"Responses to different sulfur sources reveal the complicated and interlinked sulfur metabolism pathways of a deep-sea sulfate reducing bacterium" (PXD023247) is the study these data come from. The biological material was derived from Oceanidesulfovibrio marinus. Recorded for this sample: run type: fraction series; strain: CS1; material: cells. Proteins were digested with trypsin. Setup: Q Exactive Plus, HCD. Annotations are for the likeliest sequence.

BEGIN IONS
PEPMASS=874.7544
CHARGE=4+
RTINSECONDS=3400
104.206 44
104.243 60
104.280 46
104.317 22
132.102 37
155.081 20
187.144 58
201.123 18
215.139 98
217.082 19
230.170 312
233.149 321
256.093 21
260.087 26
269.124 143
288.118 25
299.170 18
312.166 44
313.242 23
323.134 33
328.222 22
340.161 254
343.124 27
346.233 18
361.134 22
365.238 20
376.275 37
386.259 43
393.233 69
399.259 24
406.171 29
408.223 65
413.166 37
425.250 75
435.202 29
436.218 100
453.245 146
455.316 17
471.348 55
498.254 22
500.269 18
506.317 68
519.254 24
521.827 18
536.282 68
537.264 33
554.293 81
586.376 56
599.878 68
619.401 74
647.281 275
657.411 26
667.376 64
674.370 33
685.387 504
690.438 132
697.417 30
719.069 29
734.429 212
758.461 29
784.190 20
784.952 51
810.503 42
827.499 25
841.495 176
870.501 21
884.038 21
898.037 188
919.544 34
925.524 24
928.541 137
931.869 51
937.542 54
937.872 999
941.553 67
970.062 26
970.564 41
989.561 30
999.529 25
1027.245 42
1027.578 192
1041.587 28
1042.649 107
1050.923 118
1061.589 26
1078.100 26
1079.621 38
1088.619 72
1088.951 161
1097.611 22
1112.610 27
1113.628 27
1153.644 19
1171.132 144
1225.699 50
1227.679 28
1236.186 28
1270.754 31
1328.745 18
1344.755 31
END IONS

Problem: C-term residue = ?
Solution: L/I, that is, leucine or isoleucine.

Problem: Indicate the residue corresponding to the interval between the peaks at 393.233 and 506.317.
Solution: That is a gap of 113.084, so it matches leucine or isoleucine (L/I) (residue mass 113.084).

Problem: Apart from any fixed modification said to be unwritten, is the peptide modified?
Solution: Yes, this peptide carries a TMT 6/10/11-plex tag on the N-terminus and a TMT 6/10/11-plex tag on K23.

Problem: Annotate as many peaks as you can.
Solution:
- 132.102: y1
- 155.081: internal PG
- 201.123: internal LS
- 215.139: y2-H2O
- 217.082: internal DT
- 230.170: tag ion
- 233.149: y2
- 260.087: internal SGD
- 269.124: internal PGN
- 288.118: internal DTA
- 299.170: internal NAL
- 328.222: y3-H2O
- 340.161: internal PGNA
- 346.233: y3
- 361.134: internal SGDT
- 365.238: a1
- 393.233: b1
- 399.259: y4-H2O
- 453.245: internal PGNAL
- 455.316: internal K(+229.16)P
- 471.348: internal IK(+229.16)
- 506.317: b2
- 521.827: y8++
- 554.293: internal PGNALT
- 586.376: internal DIK(+229.16)
- 599.878: b9++
- 619.401: b3
- 657.411: internal ADIK(+229.16)
- 667.376: y7-H2O
- 685.387: y7
- 690.438: b4
- 734.429: b12++
- 784.952: b13++
- 841.495: b14++
- 870.501: prec-NH3++++
- 898.037: b15++
- 937.872: b23+++
- 941.553: b16++
- 970.062: b17++
- 970.564: b17++ iso1
- 1027.245: b26+++
- 1027.578: b18++
- 1042.649: b8
- 1050.923: b27+++
- 1078.100: b19++
- 1088.619: b28+++
- 1088.951: b28+++ iso1
- 1113.628: b20++
- 1171.132: b21++
- 1227.679: b22++
- 1270.754: y10

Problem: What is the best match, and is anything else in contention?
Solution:
* (+229.16)-YILAPVGVRPGDTLLSGDTADIK(+229.16)PGNALTL [0.99]

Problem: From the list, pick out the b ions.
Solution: b1, b2, b3, b4, b8, b9, b12, b13, b14, b15, b16, b17, b18, b19, b20, b21, b22, b23, b26, b27 and b28.

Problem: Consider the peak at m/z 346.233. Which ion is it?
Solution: m/z 346.233 corresponds to y3, i.e. the last 3 residues (LTL), charge 1+.

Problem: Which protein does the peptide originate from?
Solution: Large ribosomal subunit protein uL2 (rplB, A0A6P1ZCN1), residues 103 to 132.